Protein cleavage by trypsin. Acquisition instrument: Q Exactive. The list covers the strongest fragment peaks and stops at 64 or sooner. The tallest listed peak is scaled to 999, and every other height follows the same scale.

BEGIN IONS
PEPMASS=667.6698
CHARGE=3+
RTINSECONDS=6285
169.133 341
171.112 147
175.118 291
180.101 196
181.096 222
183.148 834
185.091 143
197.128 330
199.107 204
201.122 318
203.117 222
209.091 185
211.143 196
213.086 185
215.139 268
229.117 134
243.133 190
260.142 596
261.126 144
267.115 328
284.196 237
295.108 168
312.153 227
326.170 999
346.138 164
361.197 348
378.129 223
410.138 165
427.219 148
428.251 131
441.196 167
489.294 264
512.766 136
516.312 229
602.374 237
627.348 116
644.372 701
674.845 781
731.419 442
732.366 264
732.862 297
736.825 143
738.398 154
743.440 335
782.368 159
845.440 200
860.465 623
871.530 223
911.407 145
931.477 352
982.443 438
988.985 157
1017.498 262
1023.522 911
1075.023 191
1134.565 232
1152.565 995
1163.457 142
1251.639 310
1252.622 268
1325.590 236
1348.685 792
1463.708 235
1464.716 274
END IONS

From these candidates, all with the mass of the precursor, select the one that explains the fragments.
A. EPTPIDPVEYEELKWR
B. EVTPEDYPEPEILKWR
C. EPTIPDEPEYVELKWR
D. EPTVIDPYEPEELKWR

Choice A (EPTPIDPVEYEELKWR).

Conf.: secure
Fragment annotation: y1 = 175.118, a2 = 199.107, b2-H2O = 209.091, internal-DPV = 312.153, internal-PID = 326.170, y2 = 361.197, internal-TPID = 427.219, internal-DPVE = 441.196, y3 = 489.294, y4 = 602.374, y10++ = 674.845, y5 = 731.419, y11++ = 732.366, y11++ iso1 = 732.862, y6 = 860.465, y7 = 1023.522, y8-H2O = 1134.565, y8 = 1152.565, y9 = 1251.639, y10 = 1348.685, y11 = 1463.708, y11 iso1 = 1464.716